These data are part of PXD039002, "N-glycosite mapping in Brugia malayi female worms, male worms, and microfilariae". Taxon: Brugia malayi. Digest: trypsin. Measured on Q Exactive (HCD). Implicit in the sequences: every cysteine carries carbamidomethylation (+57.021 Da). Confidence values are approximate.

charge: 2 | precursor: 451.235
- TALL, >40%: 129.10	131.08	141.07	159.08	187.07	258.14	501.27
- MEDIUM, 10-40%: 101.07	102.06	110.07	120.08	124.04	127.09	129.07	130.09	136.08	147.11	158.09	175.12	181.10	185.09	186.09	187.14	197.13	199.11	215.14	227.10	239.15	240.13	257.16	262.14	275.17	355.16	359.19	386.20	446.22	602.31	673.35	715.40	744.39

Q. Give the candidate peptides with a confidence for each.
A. GELTPEQK - firm

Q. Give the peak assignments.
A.
imm(Q)	101.07
imm(E)	102.06
y1-H2O	129.10
y1-NH3	130.09
y1	147.11
a2	159.08
b2	187.07
y2-H2O	257.16
y2-NH3	258.14
y2	275.17
internal-PEQ	355.16
y3-H2O	386.20
y4	501.27
y5	602.31
y6	715.40

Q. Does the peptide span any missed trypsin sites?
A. No site was missed.